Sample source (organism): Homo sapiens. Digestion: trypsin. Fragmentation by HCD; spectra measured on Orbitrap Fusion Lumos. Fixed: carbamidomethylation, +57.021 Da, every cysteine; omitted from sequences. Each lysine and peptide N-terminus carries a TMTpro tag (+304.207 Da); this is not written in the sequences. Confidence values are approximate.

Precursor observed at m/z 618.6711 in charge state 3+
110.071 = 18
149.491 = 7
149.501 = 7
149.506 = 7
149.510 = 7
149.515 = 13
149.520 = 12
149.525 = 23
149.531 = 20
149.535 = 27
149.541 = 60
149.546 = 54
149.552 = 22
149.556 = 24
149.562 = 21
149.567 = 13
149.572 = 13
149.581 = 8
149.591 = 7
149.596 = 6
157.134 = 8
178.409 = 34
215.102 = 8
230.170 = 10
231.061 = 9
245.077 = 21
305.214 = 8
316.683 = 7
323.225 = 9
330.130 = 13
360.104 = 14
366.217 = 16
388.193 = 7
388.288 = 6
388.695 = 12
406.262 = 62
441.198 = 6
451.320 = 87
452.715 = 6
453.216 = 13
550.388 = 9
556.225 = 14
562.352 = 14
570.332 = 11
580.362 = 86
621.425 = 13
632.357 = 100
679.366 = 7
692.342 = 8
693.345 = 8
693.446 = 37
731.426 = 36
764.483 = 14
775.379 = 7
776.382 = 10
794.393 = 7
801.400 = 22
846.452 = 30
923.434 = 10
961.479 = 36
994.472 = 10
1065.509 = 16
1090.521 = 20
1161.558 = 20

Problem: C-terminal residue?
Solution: Residue: lysine (K).

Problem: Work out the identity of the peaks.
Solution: 215.102 VD internal, 231.061 DD internal, 245.077 DE internal, 305.214 tag ion, 330.130 VDD internal, 360.104 DDE internal, 406.262 b(1), 441.198 PEVD internal, 451.320 y(1), 556.225 PEVDD internal, 562.352 y(2)-18, 580.362 y(2), 632.357 b(3), 693.446 y(3), 731.426 b(4), 764.483 y(4), 846.452 b(5), 961.479 b(6), 1090.521 b(7), 1161.558 b(8)

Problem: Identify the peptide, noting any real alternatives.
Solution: TPEVDDEALEK
Match confidence: very high

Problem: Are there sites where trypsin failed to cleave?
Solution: Count: 0.

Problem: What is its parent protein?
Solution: Beta-lactoglobulin (LGB, P02754, Bos taurus), residues 141 to 151.

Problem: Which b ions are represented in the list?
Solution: b1, b3, b4, b5, b6, b7 and b8.